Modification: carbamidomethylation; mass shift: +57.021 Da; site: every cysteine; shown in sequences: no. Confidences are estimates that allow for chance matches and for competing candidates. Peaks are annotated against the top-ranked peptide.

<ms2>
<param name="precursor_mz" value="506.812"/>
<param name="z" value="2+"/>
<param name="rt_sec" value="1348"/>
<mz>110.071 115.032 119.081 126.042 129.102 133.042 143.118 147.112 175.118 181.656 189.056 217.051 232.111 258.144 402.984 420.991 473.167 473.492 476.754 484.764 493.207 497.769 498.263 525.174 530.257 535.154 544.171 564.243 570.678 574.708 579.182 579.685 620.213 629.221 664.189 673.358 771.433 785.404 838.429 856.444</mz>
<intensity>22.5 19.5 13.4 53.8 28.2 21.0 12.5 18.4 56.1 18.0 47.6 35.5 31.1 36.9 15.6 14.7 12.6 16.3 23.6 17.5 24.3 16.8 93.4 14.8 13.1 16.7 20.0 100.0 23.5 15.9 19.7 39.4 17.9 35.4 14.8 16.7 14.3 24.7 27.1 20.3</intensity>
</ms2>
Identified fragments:
y1: 175.12
y4: 530.26
y6: 771.43
First choice: KLIKPEER
ID confidence: 90%
Formula: C45H81N13O13
Explained intensity: 8%
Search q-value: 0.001
Measured neutral mass: 1011.609 Da
Residues the ladder does not order: K1-L2, I3-K4, P5-E7

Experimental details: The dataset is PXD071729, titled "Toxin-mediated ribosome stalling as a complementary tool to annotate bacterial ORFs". Organism: Mycobacterium tuberculosis H37Rv. Protein digestion was performed with trypsin. Acquisition instrument: Orbitrap Eclipse.